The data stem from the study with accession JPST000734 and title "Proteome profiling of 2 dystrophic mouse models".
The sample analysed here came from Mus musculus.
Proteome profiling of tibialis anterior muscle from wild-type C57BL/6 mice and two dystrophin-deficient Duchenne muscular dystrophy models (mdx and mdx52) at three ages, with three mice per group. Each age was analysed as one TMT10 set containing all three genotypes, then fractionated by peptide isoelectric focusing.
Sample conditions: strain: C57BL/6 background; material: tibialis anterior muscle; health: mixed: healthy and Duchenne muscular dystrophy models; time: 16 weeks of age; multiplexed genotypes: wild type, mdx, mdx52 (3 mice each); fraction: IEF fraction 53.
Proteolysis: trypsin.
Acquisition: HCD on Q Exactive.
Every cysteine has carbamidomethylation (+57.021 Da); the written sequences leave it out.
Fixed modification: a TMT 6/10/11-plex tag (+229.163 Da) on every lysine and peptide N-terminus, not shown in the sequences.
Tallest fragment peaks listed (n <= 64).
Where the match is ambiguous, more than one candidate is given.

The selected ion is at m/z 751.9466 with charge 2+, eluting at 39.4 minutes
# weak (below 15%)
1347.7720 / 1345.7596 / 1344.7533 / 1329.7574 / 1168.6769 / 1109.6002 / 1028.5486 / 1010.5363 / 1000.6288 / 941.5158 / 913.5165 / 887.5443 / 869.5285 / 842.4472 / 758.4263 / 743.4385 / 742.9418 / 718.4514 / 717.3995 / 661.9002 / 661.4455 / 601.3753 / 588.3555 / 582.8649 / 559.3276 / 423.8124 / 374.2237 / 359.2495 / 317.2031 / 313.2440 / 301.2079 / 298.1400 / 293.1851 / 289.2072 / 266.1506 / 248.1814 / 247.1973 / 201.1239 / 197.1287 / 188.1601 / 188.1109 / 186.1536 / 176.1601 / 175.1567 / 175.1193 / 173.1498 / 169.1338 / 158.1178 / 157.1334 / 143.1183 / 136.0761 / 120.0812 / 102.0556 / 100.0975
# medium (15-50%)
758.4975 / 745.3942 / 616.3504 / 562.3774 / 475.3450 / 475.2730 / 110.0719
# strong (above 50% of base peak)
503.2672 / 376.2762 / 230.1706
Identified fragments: 376.2762 [y1 +K], 475.3450 [y2 +V], 562.3774 [y3 +S], 661.4455 [y4 +V], 758.4975 [y5 +P], 887.5443 [y6 +E], 1000.6288 [y7 +I], 317.2031 [b1 +S], 374.2237 [b2 +G], 503.2672 [b3 +E], 616.3504 [b4 +I], 745.3942 [b5 +E], 842.4472 [b6 +P], 941.5158 [b7 +V], 1028.5486 [b8 +S], 359.2495 [y1-17], 869.5285 [y6-18], 1168.6769 [y9-18], 1010.5363 [b8-18], 1109.6002 [b9-18], 289.2072 [a1], 475.2730 [a3], 588.3555 [a4], 717.3995 [a5], 913.5165 [a7], 742.9418 [precursor-18^2+], 743.4385 [precursor-17^2+], 169.1338 [internal-PV-28], 197.1287 [internal-PV], 102.0556 [imm. E], 230.1706 [cleaved tag]
Best candidate: SGEIEPVSVK
Confidence: 99%
Theoretical neutral mass: 1501.8758 Da | Precursor mass error: +1.9 ppm | Cleavages seen: 9 of 9 | Observed mass: 1501.879 Da | Order not shown by the fragments: none